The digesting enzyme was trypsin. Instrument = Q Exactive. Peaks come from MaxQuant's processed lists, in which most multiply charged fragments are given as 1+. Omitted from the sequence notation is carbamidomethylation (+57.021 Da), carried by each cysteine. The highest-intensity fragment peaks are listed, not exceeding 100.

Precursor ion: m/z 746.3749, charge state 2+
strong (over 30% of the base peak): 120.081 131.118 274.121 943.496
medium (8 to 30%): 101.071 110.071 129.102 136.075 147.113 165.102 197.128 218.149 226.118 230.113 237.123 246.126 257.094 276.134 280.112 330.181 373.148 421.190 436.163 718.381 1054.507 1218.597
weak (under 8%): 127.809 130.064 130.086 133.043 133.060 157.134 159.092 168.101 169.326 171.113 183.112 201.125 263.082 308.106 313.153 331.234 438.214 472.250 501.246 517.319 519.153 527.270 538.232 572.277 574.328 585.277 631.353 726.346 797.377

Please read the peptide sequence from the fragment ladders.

The precursor at m/z 746.3749, charge 2+, has a neutral mass of 1490.735 Da.

With water plus a proton (19.018) as the starting point, the y ladder from the C-terminus reads:
y1 147.113: +128.095 = K
y2 218.149: +71.036 = A
y3 331.234: +113.085 = L/I
y4 517.319: +186.085 = W
y5 574.328: +57.009 = G
y6 631.353: +57.025 = G
y7 718.381: +87.028 = S
y9 943.496: +225.115 = a gap, perhaps P + Q
MH+ minus the last y ion: 548.25 = an open gap

The b series is read from the N-terminus and starts from a proton (1.007):
b2 274.121: +273.114 = a gap, perhaps C(+57.02) + L/I, or S + W
b3 421.190: +147.069 = F

b 421.190 plus y 943.496 differs from the neutral mass plus two protons by 128.06 = Q

What the steps support is {273.114}FQ{225.115}SGGWLAK; they leave the rest open. L is written for L/I.

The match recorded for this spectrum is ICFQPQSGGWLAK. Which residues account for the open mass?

273.114 = IC(+57.02) (calculated 273.115)
225.115 = PQ (calculated 225.111)
The peptide's calculated mass is 1490.734 Da.

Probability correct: 99%
Marked peaks:
943.496	y9+
274.121	b2+
120.081	immonium F
246.126	a2+
280.112	int CF-CO
129.102	y1-H2O+
718.381	y7+
421.190	b3+
147.113	y1+
101.071	immonium Q
218.149	y2+
436.163	int CFQ
276.134	int FQ
226.118	int QP
308.106	int CF
472.250	y9++
631.353	y6+
331.234	y3+
130.086	y1-NH3+
159.092	immonium W
527.270	y10-H2O++
501.246	int FQPQ
133.043	immonium C(cam)
574.328	y5+
517.319	y4+
201.125	y2-NH3+